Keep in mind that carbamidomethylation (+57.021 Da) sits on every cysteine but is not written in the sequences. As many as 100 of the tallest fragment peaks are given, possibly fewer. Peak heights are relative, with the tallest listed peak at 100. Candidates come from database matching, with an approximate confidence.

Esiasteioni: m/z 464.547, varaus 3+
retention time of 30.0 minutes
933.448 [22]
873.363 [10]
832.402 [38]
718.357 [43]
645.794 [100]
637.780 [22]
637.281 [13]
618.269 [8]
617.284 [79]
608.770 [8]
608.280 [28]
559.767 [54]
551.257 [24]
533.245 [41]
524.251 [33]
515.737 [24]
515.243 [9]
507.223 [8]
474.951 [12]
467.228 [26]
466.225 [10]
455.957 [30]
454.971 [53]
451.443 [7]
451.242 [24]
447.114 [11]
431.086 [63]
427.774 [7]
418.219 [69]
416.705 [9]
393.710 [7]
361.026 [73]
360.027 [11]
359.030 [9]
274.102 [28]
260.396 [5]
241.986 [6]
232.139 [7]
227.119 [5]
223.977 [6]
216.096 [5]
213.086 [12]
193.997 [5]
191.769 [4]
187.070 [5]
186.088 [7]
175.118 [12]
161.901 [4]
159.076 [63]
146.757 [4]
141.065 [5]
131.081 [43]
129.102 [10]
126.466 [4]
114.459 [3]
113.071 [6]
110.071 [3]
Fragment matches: 131.081 is a2 | 141.065 is b2-H2O | 159.076 is b2 | 175.118 is y1 | 186.088 is int(AN) | 187.070 is int(DA) | 216.096 is int(NT) | 232.139 is y2 | 274.102 is b3 | 416.705 is y7(2+) | 418.219 is y3 | 467.228 is y8(2+) | 515.737 is y9-NH3(2+) | 524.251 is y9(2+) | 533.245 is y4 | 551.257 is y10-NH3(2+) | 559.767 is y10(2+) | 608.280 is y11-H2O(2+) | 608.770 is y11-NH3(2+) | 617.284 is y11(2+) | 637.281 is y12-NH3(2+) | 645.794 is y12(2+) | 718.357 is y6 | 832.402 is y7 | 933.448 is y8
ID: TGDANTNGKDWGR (99%)
PTMs: none
Formula: C56H86N20O22
Matched intensity: 64%
Bond coverage: 11 of 12
Protein: Protein LYRIC (MTDH, Q86UE4)
Measured neutral mass: 1390.619 Da

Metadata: The analysed material came from Homo sapiens. Peptide fragmentation: HCD.